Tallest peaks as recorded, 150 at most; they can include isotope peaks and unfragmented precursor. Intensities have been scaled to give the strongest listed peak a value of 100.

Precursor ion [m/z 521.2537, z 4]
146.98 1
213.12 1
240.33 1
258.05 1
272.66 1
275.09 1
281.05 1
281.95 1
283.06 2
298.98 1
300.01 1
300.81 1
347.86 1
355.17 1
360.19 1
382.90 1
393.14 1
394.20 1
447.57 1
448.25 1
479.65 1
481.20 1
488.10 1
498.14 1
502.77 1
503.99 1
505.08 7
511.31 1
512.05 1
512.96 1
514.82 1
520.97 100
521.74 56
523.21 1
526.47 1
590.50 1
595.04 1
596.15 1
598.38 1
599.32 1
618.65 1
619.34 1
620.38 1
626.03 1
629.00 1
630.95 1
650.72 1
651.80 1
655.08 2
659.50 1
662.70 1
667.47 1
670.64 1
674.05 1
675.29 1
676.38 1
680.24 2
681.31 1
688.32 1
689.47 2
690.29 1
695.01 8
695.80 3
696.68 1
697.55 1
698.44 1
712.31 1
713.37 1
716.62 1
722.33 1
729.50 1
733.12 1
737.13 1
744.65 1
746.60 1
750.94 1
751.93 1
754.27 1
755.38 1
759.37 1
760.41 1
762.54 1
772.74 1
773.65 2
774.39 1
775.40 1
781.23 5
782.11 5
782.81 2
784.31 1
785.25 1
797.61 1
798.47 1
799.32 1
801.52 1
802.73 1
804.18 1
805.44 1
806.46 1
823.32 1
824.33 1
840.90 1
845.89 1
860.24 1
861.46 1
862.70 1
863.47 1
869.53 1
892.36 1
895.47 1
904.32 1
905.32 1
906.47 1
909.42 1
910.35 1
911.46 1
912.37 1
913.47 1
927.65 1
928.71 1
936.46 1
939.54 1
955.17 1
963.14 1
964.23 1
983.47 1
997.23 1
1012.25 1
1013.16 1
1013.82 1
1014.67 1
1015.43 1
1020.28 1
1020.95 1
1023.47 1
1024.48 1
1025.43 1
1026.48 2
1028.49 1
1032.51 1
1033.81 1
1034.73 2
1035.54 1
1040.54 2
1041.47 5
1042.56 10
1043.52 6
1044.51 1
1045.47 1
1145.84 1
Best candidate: LVEEMREQLDEVDSHPR
Assignment confidence: almost certain, 99%
Elemental formula: C86H140N26O32S
Monoisotopic mass: 2080.9848 Da
Precursor error: +0.4 ppm
Intensity explained: 2%
Bond coverage: 5 of 16
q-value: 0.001
Protein match: Nuclear protein STH1/NPS1 (STH1, P32597)
Residues: 1258-1274
Species: Saccharomyces cerevisiae
Observed mass: 2080.986 Da
Order not shown by the fragments: L1-E4, Q8-P16
Interpreted peaks: 590.50 [z10++], 598.38 [y10++], 655.08 [z11++], 733.12 [z12++], 798.47 [z13++], 963.14 [c16++]

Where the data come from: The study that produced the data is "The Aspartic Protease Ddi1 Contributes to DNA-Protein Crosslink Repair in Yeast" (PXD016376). Species sampled: Saccharomyces cerevisiae. Sample details: material: chromatin fraction. Digestion of the proteins employed trypsin. Note that the data were acquired on Orbitrap Fusion with EThcD fragmentation. Fragment m/z values are accurate only to about 0.5.